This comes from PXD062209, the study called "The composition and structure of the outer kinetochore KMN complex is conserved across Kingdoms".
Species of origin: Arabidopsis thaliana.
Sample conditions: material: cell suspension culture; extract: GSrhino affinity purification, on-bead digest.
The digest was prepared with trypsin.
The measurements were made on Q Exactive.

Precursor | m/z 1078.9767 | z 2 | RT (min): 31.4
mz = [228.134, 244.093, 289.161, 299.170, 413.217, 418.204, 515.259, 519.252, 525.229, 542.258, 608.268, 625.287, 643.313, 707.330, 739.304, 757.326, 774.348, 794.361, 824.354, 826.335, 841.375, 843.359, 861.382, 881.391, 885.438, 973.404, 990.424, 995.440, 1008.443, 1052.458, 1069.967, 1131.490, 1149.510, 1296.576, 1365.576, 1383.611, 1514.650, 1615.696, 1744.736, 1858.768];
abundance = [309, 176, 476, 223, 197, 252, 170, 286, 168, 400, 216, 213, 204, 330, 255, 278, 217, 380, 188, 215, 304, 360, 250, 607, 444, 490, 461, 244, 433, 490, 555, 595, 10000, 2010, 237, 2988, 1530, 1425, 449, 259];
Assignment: LNANETMSFPGNSSSTTEGGR, secure, 99%
PTMs: none
Chemical formula: C86H137N27O36S
Backbone bonds with an ion: 16 of 20
Annotation:
b2 228.134
internal-NE 244.093
y3 289.161
b3 299.170
b4 413.217
y4 418.204
y5 519.252
b5-NH3 525.229
b5 542.258
b6-H2O 625.287
y7 707.330
b7 774.348
y8 794.361
b8-H2O 843.359
b8 861.382
y9 881.391
b9-H2O 990.424
y10 995.440
b9 1008.443
y11 1052.458
precursor-H2O++ 1069.967
y12-H2O 1131.490
y12 1149.510
y13 1296.576
y14 1383.611
y15 1514.650
y16 1615.696
y17 1744.736
y18 1858.768